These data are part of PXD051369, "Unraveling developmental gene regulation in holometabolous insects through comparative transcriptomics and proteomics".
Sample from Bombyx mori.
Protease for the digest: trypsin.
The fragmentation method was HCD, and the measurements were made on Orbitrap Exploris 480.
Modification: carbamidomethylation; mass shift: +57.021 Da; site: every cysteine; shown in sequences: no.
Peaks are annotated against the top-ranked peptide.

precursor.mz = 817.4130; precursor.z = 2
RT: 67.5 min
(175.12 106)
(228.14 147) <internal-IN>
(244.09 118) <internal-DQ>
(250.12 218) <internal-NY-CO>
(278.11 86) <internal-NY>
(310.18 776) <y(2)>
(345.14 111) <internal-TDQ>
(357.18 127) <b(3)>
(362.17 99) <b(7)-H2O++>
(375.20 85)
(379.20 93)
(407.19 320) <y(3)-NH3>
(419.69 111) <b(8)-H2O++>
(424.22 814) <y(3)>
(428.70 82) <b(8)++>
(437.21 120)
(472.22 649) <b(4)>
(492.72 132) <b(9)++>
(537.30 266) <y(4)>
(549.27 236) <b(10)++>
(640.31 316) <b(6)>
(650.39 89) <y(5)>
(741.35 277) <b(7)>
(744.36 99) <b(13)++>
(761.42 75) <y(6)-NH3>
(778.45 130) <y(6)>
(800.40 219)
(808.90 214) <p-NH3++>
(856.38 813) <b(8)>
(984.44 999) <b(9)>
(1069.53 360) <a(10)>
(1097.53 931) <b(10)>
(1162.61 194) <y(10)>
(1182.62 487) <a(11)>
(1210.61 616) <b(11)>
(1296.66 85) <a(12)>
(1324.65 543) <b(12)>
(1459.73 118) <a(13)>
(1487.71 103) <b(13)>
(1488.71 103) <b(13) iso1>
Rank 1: (+42.01)-ASRDPATDQLINYK, near certain
Chemical formula: C70H112N20O25 | Mass error: +0.4 ppm | Explained intensity: 95% | Backbone bonds with an ion: 10 of 13 | Precursor neutral mass: 1632.811 Da